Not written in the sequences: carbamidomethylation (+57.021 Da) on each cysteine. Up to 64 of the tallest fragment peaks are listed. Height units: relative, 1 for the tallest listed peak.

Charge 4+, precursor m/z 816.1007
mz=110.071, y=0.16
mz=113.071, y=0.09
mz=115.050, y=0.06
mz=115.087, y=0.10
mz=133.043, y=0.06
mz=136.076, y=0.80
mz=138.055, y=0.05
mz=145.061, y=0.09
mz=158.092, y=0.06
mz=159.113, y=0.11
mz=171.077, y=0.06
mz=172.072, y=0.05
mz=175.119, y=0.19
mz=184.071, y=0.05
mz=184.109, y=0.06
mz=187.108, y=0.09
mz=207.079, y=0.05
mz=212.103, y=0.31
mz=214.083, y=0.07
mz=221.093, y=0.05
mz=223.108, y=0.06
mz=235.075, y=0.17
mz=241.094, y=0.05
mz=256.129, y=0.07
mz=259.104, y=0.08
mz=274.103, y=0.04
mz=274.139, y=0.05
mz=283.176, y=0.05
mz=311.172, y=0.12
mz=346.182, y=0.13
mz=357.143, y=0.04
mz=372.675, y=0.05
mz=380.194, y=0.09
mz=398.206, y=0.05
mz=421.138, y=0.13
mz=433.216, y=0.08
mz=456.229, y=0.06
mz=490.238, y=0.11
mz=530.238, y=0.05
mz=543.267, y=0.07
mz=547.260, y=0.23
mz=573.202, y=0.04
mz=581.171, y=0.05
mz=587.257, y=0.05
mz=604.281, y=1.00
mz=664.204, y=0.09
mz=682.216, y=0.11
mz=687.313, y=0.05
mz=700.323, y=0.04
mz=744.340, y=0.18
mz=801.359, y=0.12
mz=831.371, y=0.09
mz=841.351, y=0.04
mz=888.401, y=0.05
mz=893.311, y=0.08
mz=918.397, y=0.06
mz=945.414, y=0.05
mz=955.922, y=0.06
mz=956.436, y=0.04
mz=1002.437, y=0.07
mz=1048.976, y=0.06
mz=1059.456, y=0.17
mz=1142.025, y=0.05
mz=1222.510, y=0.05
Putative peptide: M(ox)SGECTPN(deam)VSVSVSTSHTSMSGSSSRGGGSGGGR, 0.70; else M(ox)SGECTPNVSVSVSTSHTSMSGSSSRGGGSGGGR via the M+1 peak, 0.20
Deamidation and a 13C precursor both add about 1 Da.
Taxon: Mus musculus
Measured neutral mass: 3260.374 Da
Assigned peaks (best match): 175.119 [y1] | 346.182 [y4] | 433.216 [y5] | 490.238 [y6] | 547.260 [y7] | 604.281 [y8] | 235.075 [b2] | 421.138 [b4] | 581.171 [b5] | 682.216 [b6] | 158.092 [y1-NH3] | 530.238 [y7-NH3] | 587.257 [y8-NH3] | 171.077 [b2-CH4SO] | 357.143 [b4-CH4SO] | 664.204 [b6-H2O] | 207.079 [a2] | 172.072 [internal GGG] | 256.129 [internal SVS-H2O] | 259.104 [internal GGGS] | 274.103 [internal SGE] | 274.139 [internal SVS] | 110.071 [imm(H)] | 133.043 [imm(C(cam))]

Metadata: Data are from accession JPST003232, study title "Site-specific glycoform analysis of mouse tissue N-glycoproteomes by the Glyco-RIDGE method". The biological source of the sample is Mus musculus. The study maps site-specific N-glycoforms across six mouse tissues (kidney, liver, pancreas, spleen, stomach, testis) to compare glycan heterogeneity between tissues. It uses an MS1-based glycopeptide detection method (Glyco-RIDGE). Glycopeptides were desialylated and some were fractionated on reversed-phase (ODS) before LC-MS. Experimental condition: material: stomach. Digestion of the proteins employed trypsin. The spectra were recorded on LTQ Orbitrap Velos.